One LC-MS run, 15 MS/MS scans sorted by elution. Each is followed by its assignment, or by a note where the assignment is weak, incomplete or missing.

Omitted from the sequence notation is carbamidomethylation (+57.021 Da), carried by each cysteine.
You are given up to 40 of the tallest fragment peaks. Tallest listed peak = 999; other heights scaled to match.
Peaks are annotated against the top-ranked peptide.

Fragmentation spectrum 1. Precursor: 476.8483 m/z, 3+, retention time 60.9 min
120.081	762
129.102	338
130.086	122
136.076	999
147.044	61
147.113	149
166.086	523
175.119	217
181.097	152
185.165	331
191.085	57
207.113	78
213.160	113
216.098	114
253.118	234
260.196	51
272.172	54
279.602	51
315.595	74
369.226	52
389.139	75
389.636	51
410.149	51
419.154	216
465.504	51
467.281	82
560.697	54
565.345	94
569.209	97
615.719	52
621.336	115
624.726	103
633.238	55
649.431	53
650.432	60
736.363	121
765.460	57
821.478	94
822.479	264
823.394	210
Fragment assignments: 175.119 -> y1, 272.172 -> y2, 569.209 -> y9++, 633.238 -> y10++, 560.697 -> y9-NH3++, 624.726 -> y10-NH3++, 120.081 -> F immonium, 136.076 -> Y immonium
Best hit: YQQGDFGYCPR and a calcium ion in place of two protons (+37.947 Da), position not fixed by the fragments 40%

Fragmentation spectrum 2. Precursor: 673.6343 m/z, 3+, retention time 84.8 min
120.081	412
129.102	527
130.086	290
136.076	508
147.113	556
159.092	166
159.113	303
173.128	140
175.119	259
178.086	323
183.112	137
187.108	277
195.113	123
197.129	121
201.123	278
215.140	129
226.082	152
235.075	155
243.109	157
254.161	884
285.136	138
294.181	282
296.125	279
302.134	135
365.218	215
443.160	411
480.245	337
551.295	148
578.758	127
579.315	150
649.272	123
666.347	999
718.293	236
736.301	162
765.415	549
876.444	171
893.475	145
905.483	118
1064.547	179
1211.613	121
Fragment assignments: 147.113 -> y1, 294.181 -> y2, 365.218 -> y3, 183.112 -> y3++, 480.245 -> y4, 579.315 -> y5, 666.347 -> y6, 765.415 -> y7, 893.475 -> y8, 254.161 -> b2, 649.272 -> b5, 736.301 -> b6, 129.102 -> y1-H2O, 130.086 -> y1-NH3, 876.444 -> y8-NH3, 551.295 -> b5-H3PO4, 718.293 -> b6-H2O, 578.758 -> b10-H3PO4++, 159.113 -> int(VS-CO), 187.108 -> int(VS), 235.075 -> int(SM(ox)), 243.109 -> int(NQ), 302.134 -> int(SVD), 120.081 -> F immonium
Best hit: RPS(ph)LDSM(ox)ENQVSVDAFK 95%
Elemental formula: C81H132N23O33PS | Protein match: Proto-oncogene tyrosine-protein kinase receptor Ret (RET, P07949) | Protein positions: 694-710 | Protein's organism: Homo sapiens

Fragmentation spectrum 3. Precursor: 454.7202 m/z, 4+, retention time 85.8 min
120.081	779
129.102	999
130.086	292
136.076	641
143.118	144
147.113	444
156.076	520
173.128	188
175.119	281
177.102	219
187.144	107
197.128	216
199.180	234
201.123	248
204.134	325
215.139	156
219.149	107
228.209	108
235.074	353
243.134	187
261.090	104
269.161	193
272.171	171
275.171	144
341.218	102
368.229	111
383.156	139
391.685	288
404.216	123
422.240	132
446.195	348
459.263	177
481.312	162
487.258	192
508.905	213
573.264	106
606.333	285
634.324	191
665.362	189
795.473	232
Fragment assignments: 147.113 -> y1, 275.171 -> y2, 201.123 -> b2, 129.102 -> y1-H2O, 130.086 -> y1-NH3, 173.128 -> a2
Best hit: SICCIIHPESLCAQK 25% or YKPYEEALLQAEAPR with a calcium ion in place of two protons (+37.947 Da); the site is not settled 15%
More than one sequence is compatible with the scan.

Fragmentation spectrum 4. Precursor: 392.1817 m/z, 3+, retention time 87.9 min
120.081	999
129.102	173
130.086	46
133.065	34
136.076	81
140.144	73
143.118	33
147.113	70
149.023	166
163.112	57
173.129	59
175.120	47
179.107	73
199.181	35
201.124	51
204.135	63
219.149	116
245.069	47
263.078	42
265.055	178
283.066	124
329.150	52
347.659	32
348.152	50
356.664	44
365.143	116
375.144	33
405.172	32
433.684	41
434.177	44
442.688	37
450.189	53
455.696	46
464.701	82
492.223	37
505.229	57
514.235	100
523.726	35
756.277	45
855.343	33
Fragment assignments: 147.113 -> y1, 204.135 -> y2, 356.664 -> y6++, 464.701 -> y8++, 514.235 -> y9++, 129.102 -> y1-H2O, 130.086 -> y1-NH3, 347.659 -> y6-H2O++, 348.152 -> y6-NH3++, 405.172 -> y7-H2O++, 455.696 -> y8-H2O++, 505.229 -> y9-H2O++, 219.149 -> a2, 173.129 -> int(VT-CO), 201.124 -> int(VT), 120.081 -> F immonium
Best hit: FVTDIDELGK + a calcium ion in place of two protons (+37.947 Da) (site open) 90%
Protein match: Cyclin-dependent kinase 6 (CDK6, Q00534) | Protein positions: 265-274 | Protein's organism: Homo sapiens

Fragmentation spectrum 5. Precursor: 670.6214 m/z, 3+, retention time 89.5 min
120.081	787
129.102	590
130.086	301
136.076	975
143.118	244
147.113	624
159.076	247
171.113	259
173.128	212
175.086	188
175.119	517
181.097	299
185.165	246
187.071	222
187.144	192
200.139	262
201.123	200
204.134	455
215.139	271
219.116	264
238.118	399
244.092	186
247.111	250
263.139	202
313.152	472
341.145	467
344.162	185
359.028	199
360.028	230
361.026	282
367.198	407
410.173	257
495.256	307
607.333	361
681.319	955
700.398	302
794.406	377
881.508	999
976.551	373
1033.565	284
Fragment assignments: 147.113 -> y1, 204.134 -> y2, 367.198 -> y3, 495.256 -> y5, 681.319 -> y7, 794.406 -> y8, 187.071 -> b2, 129.102 -> y1-H2O, 130.086 -> y1-NH3, 159.076 -> a2, 244.092 -> int(GEG), 136.076 -> Y immonium
Best hit: ADQQYECVAEIGEGAYGK with a sodium ion in place of a proton (+21.982 Da) (unlocalised) 40%

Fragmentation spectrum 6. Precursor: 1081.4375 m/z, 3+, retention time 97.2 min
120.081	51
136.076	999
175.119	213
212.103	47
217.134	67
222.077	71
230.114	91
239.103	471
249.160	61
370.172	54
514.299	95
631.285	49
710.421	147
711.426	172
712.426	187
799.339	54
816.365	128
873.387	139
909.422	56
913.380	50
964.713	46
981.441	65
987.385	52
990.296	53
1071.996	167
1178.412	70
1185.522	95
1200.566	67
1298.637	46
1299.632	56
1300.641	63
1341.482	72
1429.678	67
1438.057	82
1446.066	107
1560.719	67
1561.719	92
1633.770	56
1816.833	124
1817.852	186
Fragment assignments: 239.103 -> y2, 1178.412 -> y10, 1341.482 -> y11, 631.285 -> b6, 816.365 -> b9, 873.387 -> b10, 1185.522 -> b13, 799.339 -> b9-NH3, 217.134 -> a2, 370.172 -> int(GPSQ), 120.081 -> F immonium, 136.076 -> Y immonium
Best hit: FPSGNQGGAGPSQGSGGGTGGSVYTEDNDDDLYG and a sodium ion in place of a proton (+21.982 Da), position not fixed by the fragments 40%

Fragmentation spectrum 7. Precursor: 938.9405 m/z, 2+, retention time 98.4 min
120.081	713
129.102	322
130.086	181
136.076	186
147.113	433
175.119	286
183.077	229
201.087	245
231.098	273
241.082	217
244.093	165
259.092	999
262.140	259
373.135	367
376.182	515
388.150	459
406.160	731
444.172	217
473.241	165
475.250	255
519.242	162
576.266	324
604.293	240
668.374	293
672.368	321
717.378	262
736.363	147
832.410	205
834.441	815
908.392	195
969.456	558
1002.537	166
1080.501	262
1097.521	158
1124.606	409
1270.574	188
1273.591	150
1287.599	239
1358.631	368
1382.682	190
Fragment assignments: 147.113 -> y1, 262.140 -> y2, 376.182 -> y3, 475.250 -> y4, 604.293 -> y5, 717.378 -> y6, 832.410 -> y7, 969.456 -> y8, 1097.521 -> y9, 1287.599 -> y10, 1358.631 -> y11, 736.363 -> y12++, 259.092 -> b2, 406.160 -> b3, 519.242 -> b4, 1273.591 -> b10, 129.102 -> y1-H2O, 130.086 -> y1-NH3, 1080.501 -> y9-NH3, 1270.574 -> y10-NH3, 241.082 -> b2-H2O, 388.150 -> b3-H2O, 231.098 -> a2, 120.081 -> F immonium
Best hit: EEFLAW(kyn)QHDLEVNDK 90%
Elemental formula: C83H121N21O29 | Protein match: 5'-AMP-activated protein kinase subunit beta-1 (PRKAB1, Q9Y478) | Protein positions: 58-72 | Protein's organism: Homo sapiens

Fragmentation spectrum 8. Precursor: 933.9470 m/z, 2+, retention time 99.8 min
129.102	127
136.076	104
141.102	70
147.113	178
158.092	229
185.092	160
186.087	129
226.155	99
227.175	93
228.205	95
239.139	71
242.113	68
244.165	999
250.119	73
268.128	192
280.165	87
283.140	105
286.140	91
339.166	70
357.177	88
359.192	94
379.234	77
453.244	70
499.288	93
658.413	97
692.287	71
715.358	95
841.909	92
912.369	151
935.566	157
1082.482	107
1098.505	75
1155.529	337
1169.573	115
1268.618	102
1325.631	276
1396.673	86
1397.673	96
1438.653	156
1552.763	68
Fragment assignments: 147.113 -> y1, 244.165 -> y2, 359.192 -> y3, 1098.505 -> y9, 1155.529 -> y10, 1268.618 -> y11, 1325.631 -> y12, 1396.673 -> y13, 186.087 -> b2, 283.140 -> b3, 129.102 -> y1-H2O, 226.155 -> y2-H2O, 158.092 -> a2, 185.092 -> int(PS), 268.128 -> int(PST-H2O), 286.140 -> int(PST), 357.177 -> int(APST), 136.076 -> Y immonium, 1397.673 -> y13 isotope
Best hit: NAPSTAGLGYGSW(kyn)EIDPK 80%

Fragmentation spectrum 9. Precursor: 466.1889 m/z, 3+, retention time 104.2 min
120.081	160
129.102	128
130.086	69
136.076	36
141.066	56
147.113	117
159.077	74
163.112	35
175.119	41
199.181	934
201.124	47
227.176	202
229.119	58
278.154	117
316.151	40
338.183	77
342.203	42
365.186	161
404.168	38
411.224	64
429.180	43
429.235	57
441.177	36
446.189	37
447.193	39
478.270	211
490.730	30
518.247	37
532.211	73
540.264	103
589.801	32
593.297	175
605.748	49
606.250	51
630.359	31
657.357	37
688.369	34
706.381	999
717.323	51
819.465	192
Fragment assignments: 175.119 -> y1, 338.183 -> y2, 532.211 -> y9++, 605.748 -> y10++, 404.168 -> y10+++, 159.077 -> a2, 120.081 -> F immonium, 136.076 -> Y immonium, 606.250 -> y10++ isotope
Best hit: GEFGDVMLGDYR and a calcium ion in place of two protons (+37.947 Da), position not fixed by the fragments 40%

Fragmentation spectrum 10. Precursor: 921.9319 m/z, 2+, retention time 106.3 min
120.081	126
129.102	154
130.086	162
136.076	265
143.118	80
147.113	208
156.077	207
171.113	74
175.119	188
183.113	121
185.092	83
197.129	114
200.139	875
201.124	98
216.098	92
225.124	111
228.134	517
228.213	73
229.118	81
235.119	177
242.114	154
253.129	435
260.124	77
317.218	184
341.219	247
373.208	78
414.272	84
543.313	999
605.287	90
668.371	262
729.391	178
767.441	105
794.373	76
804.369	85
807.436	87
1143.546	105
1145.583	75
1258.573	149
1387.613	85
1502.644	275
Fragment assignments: 147.113 -> y1, 317.218 -> y3, 543.313 -> y5, 729.391 -> y6, 1143.546 -> y10, 1258.573 -> y11, 1387.613 -> y12, 1502.644 -> y13, 228.134 -> b2, 341.219 -> b3, 129.102 -> y1-H2O, 130.086 -> y1-NH3, 200.139 -> a2, 143.118 -> int(GL-CO), 171.113 -> int(GL), 201.124 -> int(ID-CO), 229.118 -> int(ID)
Best hit: NLIDEDGNNQ(deam)WPEGLK 40% or NLIDEDGNN(deam)QWPEGLK 30% or NLIDEDGN(deam)NQWPEGLK 30%
Same sequence; the site is what is uncertain.
Protein match: Importin-5 (IPO5, O00410) | Protein positions: 119-134 | Protein's organism: Homo sapiens

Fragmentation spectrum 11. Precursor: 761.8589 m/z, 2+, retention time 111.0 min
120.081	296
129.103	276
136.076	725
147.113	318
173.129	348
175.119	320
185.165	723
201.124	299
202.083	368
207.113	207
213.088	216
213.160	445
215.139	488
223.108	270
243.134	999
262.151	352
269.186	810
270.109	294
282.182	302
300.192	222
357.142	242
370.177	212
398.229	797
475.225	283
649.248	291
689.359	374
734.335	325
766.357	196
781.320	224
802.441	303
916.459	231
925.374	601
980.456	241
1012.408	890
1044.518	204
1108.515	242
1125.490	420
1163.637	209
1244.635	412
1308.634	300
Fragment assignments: 147.113 -> y1, 781.320 -> y7, 925.374 -> y9, 1012.408 -> y10, 1125.490 -> y11, 269.186 -> b2, 398.229 -> b3, 916.459 -> b9, 129.103 -> y1-H2O
Best hit: (ac)-ILELSGSSSEDSEK 80%

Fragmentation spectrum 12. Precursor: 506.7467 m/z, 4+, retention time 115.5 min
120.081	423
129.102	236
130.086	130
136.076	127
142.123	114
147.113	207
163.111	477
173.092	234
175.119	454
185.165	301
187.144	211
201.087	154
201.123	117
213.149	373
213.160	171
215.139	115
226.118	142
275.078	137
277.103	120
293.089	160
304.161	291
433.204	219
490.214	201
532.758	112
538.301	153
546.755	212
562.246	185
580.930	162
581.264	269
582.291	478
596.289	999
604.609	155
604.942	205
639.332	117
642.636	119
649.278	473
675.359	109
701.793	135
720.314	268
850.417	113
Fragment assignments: 175.119 -> y1, 304.161 -> y2, 433.204 -> y3, 562.246 -> y4, 649.278 -> y5, 720.314 -> y6, 701.793 -> y12++, 213.160 -> b2, 185.165 -> a2, 120.081 -> F immonium
Best hit: VLAPQISFAPEIASEEER plus a calcium ion in place of two protons (+37.947 Da), site not determined 40%

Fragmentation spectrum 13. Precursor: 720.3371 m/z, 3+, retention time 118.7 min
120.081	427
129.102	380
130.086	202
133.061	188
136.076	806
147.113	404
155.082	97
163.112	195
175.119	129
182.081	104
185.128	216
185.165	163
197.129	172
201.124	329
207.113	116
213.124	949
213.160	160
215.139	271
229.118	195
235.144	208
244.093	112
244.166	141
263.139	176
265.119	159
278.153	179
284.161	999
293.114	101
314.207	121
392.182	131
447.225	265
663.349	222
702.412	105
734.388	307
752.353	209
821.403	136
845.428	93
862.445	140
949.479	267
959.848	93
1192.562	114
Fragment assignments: 147.113 -> y1, 278.153 -> y2, 663.349 -> y6, 734.388 -> y7, 862.445 -> y8, 949.479 -> y9, 1192.562 -> y11, 213.124 -> b2, 284.161 -> b3, 447.225 -> b4, 129.102 -> y1-H2O, 130.086 -> y1-NH3, 185.128 -> a2, 201.124 -> int(VE-CO), 229.118 -> int(VE), 235.144 -> int(YV-CO), 244.093 -> int(EN), 263.139 -> int(YV), 265.119 -> int(EY-CO), 293.114 -> int(EY), 392.182 -> int(YVE), 136.076 -> Y immonium
Best hit: (ac)-GLAYVEYENESQASQAVMK 85%
Elemental formula: C93H143N23O34S | Protein match: Spliceosome associated factor 3, U4/U6 recycling protein (SART3, Q15020) | Protein positions: 842-860 | Protein's organism: Homo sapiens

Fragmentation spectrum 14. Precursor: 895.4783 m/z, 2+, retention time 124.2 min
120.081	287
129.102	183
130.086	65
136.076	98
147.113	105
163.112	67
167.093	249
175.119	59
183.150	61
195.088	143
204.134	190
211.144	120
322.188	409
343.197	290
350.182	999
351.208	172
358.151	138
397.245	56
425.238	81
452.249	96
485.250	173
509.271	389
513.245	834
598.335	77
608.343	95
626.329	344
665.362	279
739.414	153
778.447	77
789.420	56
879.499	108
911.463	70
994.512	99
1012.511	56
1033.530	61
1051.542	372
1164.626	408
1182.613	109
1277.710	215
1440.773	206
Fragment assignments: 147.113 -> y1, 204.134 -> y2, 452.249 -> y4, 509.271 -> y5, 608.343 -> y6, 665.362 -> y7, 778.447 -> y8, 879.499 -> y9, 994.512 -> y10, 1051.542 -> y11, 1164.626 -> y12, 1277.710 -> y13, 1440.773 -> y14, 789.420 -> y15++, 350.182 -> b3, 513.245 -> b4, 626.329 -> b5, 739.414 -> b6, 911.463 -> b8, 1012.511 -> b9, 1182.613 -> b11, 129.102 -> y1-H2O, 130.086 -> y1-NH3, 1033.530 -> y11-H2O, 322.188 -> a3, 485.250 -> a4, 598.335 -> a5, 167.093 -> int(GH-CO), 195.088 -> int(GH), 358.151 -> int(GHY), 120.081 -> F immonium, 136.076 -> Y immonium
Best hit: (ac)-IGHYILGDTLGVGTFGK 85%
Elemental formula: C83H128N20O24 | Protein match: 5'-AMP-activated protein kinase catalytic subunit alpha-1 (PRKAA1, Q13131) | Protein positions: 24-40 | Protein's organism: Homo sapiens

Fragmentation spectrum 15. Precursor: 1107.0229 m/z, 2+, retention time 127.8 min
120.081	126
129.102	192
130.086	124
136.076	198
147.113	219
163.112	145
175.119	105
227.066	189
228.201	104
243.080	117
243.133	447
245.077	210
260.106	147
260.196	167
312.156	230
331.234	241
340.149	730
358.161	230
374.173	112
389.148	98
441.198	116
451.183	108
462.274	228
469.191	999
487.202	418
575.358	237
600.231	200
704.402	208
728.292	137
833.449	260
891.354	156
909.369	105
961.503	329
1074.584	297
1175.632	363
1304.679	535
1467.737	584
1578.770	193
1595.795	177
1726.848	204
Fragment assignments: 147.113 -> y1, 260.196 -> y2, 331.234 -> y3, 462.274 -> y4, 575.358 -> y5, 704.402 -> y6, 833.449 -> y7, 961.503 -> y8, 1074.584 -> y9, 1175.632 -> y10, 1304.679 -> y11, 1467.737 -> y12, 1595.795 -> y13, 1726.848 -> y14, 245.077 -> b2, 358.161 -> b3, 487.202 -> b4, 909.369 -> b7, 129.102 -> y1-H2O, 130.086 -> y1-NH3, 1578.770 -> y13-NH3, 227.066 -> b2-H2O, 340.149 -> b3-H2O, 469.191 -> b4-H2O, 600.231 -> b5-H2O, 728.292 -> b6-H2O, 891.354 -> b7-H2O, 243.133 -> int(LE), 260.106 -> int(MQ), 374.173 -> int(LEM), 389.148 -> int(EMQ), 136.076 -> Y immonium
Best hit: (ac)-SDLEMQYETLQEELMALK 55%

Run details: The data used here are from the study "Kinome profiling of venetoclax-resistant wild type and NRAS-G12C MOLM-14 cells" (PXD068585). Organism(s): Homo sapiens. Conditions of this sample: strain: MOLM-14; material: cells; genotype: NRAS G12C; extract: multiplexed kinase inhibitor bead enrichment. Proteolysis: trypsin. The instrument was Q Exactive HF, and the fragmentation method was HCD.